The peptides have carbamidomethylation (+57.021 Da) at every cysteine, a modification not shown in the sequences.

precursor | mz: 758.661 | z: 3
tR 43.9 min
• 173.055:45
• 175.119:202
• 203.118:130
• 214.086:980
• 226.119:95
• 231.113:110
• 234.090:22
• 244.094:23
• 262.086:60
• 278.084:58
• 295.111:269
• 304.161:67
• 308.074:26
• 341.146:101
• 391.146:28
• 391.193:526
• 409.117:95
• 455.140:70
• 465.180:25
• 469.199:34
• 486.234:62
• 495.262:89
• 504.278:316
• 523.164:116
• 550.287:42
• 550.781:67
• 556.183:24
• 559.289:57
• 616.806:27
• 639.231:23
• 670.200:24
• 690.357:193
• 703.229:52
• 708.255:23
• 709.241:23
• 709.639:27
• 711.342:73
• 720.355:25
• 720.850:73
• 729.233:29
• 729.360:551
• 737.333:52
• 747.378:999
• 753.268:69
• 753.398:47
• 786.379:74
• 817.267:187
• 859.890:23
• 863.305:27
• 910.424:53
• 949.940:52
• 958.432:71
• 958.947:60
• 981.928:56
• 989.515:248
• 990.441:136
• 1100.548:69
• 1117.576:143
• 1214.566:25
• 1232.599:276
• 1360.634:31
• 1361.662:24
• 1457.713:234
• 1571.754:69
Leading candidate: FM(+15.99)CTM(+15.99)NPQDQK(+114.04)GWISER
Confidence: very strong, 99%
Modified residues: oxidation on M2, oxidation on M5 and a diglycine remnant of ubiquitin on K11
Formula: C94H144N28O32S3
Calculated monoisotopic mass: 2272.9664 Da
Share of listed intensity explained: 76%
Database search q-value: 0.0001
Taxon: Mus musculus
Residues whose order the peaks leave open: P7-Q8
Ions assigned: 175.119: y1, 226.119: int PQ, 231.113: b2-CH4SO, 234.090: int CT-CO, 244.094: int QD, 262.086: int CT, 295.111: b2, 304.161: y2, 308.074: int M(+15.99)C, 341.146: int PQD, 391.193: y3, 455.140: b3, 495.262: y7++, 504.278: y4, 523.164: int CTM(+15.99)N, 550.287: y8-H2O++, 550.781: y8-NH3++, 556.183: b4, 559.289: y8++, 616.806: y9++, 690.357: y5, 703.229: b5, 709.639: y16+++, 711.342: int PQDQK(+114.04), 720.355: y11-H2O++, 720.850: y11-NH3++, 729.360: y11++, 737.333: precursor-CH4SO+++, 747.378: y6, 753.268: b6-CH4SO, 786.379: y12++, 817.267: b6, 910.424: y14++, 958.432: y15-CH4SO++, 981.928: y15-NH3++, 989.515: y7, 990.441: y15++, 1100.548: y8-NH3, 1117.576: y8, 1232.599: y9, 1457.713: y11, 1571.754: y12

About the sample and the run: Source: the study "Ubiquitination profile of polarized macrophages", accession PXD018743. Organism of origin: Mus musculus. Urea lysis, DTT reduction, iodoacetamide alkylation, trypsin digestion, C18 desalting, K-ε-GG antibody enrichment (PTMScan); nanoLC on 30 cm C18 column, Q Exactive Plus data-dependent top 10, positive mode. The sample: material: macrophages; treatment: lipopolysaccharide; extract: K-ε-GG ubiquitin remnant peptide enrichment. Cleavage enzyme: trypsin. Fragmentation used: HCD.